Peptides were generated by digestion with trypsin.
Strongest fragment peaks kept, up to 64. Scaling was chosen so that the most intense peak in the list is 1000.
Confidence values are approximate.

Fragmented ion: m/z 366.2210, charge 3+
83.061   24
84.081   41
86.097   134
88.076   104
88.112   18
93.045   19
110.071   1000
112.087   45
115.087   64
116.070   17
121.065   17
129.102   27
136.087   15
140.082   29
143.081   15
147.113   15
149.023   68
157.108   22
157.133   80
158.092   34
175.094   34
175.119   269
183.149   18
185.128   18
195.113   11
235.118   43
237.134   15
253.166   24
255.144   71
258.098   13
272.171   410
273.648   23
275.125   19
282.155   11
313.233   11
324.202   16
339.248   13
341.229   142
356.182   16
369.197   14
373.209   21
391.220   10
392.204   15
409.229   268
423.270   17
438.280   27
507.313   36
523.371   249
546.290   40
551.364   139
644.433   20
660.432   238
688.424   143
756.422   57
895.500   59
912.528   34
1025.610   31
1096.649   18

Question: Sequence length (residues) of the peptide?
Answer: Number of residues: 9.

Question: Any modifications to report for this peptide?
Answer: No modifications to list.

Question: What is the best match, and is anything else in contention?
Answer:
1. AIRPLHHPR - confident

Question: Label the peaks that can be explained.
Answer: 86.097 = Imm-L/I | 110.071 = Imm-H | 112.087 = Imm-R-NH3 | 157.108 = y(1)-H2O | 157.133 = a(2) | 158.092 = y(1)-NH3 | 175.119 = y(1) | 185.128 = b(2) | 235.118 = internal HP | 255.144 = y(2)-NH3 | 272.171 = y(2) | 273.648 = y(4)^2+ | 275.125 = internal HH | 313.233 = a(3) | 324.202 = b(3)-NH3 | 341.229 = b(3) | 391.220 = y(3)-H2O | 392.204 = y(3)-NH3 | 409.229 = y(3) | 438.280 = b(4) | 523.371 = a(5) | 546.290 = y(4) | 551.364 = b(5) | 660.432 = a(6) | 688.424 = b(6) | 756.422 = y(6) | 895.500 = y(7)-NH3 | 912.528 = y(7) | 1025.610 = y(8) | 1096.649 = precursor

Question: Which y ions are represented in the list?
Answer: y1, y2, y3, y4, y6, y7 and y8.

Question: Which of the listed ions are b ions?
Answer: b2, b3, b4, b5 and b6.

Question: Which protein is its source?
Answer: 60S ribosomal protein L32 (A0A5K4F7C5), residues 2 to 10.

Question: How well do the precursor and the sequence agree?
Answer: The computed m/z is 366.2211; the error is therefore -0.2 ppm.